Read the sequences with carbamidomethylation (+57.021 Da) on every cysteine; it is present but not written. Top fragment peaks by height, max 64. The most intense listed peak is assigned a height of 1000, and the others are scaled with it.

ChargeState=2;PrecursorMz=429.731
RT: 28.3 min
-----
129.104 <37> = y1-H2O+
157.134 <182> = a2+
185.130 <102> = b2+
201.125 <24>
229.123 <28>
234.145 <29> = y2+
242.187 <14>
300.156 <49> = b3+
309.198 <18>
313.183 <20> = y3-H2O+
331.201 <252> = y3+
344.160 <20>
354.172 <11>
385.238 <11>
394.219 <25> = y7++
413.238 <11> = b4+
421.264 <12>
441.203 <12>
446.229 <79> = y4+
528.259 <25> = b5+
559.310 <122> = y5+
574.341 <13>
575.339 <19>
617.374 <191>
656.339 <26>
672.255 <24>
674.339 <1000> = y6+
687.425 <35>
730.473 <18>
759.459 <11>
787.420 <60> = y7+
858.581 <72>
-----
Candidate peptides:
1. ALDLDPSK (confidence 0.99)
Modifications: none | Chemical formula: C37H63N9O14 | Backbone bonds with an ion: 6 of 7 | Taxon: Mus musculus | Residues whose order the peaks leave open: S7-K8

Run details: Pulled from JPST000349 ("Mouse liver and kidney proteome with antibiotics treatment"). Source organism: Mus musculus. Liver and kidney membrane fractions (crude and plasma membrane), digested and analysed on a TripleTOF 5600 in information-dependent acquisition mode. Cleavage enzyme: trypsin. Spectra from TripleTOF 5600.